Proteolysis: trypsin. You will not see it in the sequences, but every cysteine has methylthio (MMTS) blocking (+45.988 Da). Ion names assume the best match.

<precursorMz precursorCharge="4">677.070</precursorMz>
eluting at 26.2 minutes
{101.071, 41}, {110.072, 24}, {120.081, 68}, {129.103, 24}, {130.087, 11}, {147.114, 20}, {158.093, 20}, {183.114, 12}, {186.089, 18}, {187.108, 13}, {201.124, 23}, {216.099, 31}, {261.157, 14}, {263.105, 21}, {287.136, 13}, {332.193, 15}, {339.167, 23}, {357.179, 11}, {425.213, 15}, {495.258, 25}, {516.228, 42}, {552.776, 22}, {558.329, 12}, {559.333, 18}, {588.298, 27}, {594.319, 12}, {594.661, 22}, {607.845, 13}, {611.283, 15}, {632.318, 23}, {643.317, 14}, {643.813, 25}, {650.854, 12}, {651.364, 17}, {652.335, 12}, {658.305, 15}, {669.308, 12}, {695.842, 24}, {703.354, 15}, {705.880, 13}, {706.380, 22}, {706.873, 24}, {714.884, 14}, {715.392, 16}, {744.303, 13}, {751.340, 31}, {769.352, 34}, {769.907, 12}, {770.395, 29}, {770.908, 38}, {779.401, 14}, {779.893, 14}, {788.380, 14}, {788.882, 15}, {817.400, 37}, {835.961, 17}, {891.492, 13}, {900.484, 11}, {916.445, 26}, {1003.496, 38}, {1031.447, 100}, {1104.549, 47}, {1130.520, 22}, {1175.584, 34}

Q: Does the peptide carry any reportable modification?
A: No reportable modification.

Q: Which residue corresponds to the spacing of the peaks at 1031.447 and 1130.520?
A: That is a gap of 99.073, so it matches valine (V) (residue mass 99.068).

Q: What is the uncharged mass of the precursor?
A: In daltons, 2704.251, from (m/z − 1.00728) × 4.

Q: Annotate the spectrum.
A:
y1 147.114
y2 261.157
y3 332.193
y4 495.258
y5 632.318
y6 703.354
y7 817.400
y9 1003.496
y10 1104.549
y10²⁺ 552.776
y11 1175.584
y11²⁺ 588.298
y12²⁺ 652.335
y13²⁺ 695.842
y15²⁺ 788.380
b4 425.213
b6 611.283
b8 769.352
b10 1031.447
b10²⁺ 516.228
b11 1130.520
b13²⁺ 658.305
y1-H2O 129.103
y1-NH3 130.087
y12-H2O²⁺ 643.317
y12-NH3²⁺ 643.813
b8-H2O 751.340
int. NA-CO 158.093
int. TV-H2O 183.114
int. NA 186.089
int. SV 187.108
int. TV 201.124
int. SQ 216.099
int. FD 263.105
int. ASQ 287.136
Imm-Q 101.071
Imm-H 110.072
Imm-F 120.081
y15²⁺ M+1 788.882

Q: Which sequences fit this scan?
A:
* STVHGEGTFDVNASQATSVNAHYANK (0.99)

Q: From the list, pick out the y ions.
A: y1, y2, y3, y4, y5, y6, y7, y9, y10, y11, y12, y13 and y15.

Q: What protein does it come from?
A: Probable oxidoreductase AIM17 (AIM17, P23180), residues 216 to 241.

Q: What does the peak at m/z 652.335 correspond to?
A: The peak at m/z 652.335 is y12²⁺: the last 12 residues (QATSVNAHYANK), charge 2+.

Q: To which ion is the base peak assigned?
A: The ion b10 accounts for m/z 1031.447: the first 10 residues (STVHGEGTFD), charge 1+.